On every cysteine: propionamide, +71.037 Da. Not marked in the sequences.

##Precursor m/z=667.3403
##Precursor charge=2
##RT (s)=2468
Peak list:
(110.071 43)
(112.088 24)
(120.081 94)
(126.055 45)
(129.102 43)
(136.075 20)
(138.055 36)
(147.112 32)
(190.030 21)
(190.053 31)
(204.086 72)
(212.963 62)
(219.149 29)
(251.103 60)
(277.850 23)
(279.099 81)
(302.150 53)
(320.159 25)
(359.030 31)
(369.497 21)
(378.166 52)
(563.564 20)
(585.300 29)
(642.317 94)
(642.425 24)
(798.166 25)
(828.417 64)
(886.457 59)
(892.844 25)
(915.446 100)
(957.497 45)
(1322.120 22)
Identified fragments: 585.300 [y(5)] | 642.317 [y(6)] | 828.417 [y(8)] | 915.446 [y(9)] | 320.159 [b(3)] | 302.150 [b(3)-H2O] | 112.088 [imm(R-NH3)] | 120.081 [imm(F)]
Top hit: ATFVSSVGPESPR
Posterior probability: 90%
Theoretical neutral mass: 1332.6674 Da
Mass error: -1.0 ppm
Matched intensity: 34%
Backbone bonds with an ion: 5 of 12
Measured neutral mass: 1332.666 Da
Stretches of unproven order: A1-F3, S6-V7, P9-R13

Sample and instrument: The biological material was derived from Bos taurus. Experimental condition: strain: German Holstein; material: kidney cortex and medulla; medium: total mixed ration, 15% crude protein. The sample was digested using trypsin. The instrument was Q Exactive HF.